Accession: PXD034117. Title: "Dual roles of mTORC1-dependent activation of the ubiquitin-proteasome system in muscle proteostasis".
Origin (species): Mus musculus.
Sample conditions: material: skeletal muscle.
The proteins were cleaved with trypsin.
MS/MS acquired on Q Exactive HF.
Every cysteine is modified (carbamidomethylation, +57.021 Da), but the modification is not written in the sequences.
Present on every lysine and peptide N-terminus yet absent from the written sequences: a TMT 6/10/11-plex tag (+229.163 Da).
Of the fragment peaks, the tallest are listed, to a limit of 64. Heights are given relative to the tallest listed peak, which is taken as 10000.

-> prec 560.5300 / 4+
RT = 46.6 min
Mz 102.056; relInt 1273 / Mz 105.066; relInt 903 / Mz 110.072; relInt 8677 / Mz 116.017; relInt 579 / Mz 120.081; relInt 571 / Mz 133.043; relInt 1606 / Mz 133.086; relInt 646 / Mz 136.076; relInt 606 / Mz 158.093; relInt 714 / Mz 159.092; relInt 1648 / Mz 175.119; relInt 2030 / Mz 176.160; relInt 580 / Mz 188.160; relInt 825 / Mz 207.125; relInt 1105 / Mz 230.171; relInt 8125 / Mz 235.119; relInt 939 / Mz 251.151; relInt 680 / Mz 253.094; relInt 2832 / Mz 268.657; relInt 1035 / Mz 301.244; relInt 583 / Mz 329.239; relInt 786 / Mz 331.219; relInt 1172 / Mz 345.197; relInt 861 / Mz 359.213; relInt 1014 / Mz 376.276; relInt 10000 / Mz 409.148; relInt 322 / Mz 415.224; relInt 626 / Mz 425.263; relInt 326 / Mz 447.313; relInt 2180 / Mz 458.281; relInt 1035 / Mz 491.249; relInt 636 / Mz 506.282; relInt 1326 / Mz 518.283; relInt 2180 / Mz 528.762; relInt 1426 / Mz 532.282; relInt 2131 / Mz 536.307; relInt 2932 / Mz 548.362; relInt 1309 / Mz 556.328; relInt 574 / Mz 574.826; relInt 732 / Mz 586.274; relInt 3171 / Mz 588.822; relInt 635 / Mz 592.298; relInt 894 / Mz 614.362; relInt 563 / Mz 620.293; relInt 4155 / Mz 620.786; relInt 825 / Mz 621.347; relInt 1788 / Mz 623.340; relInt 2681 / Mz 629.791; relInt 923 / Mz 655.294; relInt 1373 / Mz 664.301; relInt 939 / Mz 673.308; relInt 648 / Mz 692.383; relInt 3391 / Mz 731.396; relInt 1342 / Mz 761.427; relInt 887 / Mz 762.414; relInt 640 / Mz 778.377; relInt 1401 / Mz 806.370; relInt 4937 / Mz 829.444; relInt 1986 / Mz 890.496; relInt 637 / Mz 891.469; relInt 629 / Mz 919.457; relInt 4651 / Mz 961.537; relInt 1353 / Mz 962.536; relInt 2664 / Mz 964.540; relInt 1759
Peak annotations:
102.056 imm. E
110.072 imm. H
133.043 imm. C(cam)
159.092 imm. W
230.171 intact tag
251.151 int. IH
253.094 int. HD
268.657 y(2)²⁺
331.219 b(1)
376.276 y(1)
491.249 b(2)
528.762 b(6)²⁺
536.307 y(2)
586.274 b(7)²⁺
592.298 y(9)²⁺
620.293 b(3)
620.786 b(8)-H2O²⁺
623.340 y(3)
629.791 b(8)²⁺
664.301 b(9)-H2O²⁺
673.308 b(9)²⁺
778.377 a(4)
806.370 b(4)
919.457 b(5)
Proposed peptides:
1. TCEWIHDSSLSASCK, probability 0.99
Modifications: only the fixed ones
Elemental formula: C89[13C]8H153N23[15N]2O31S2
Protein: Prosaposin (Psap, Q61207)
Observed mass: 2238.091 Da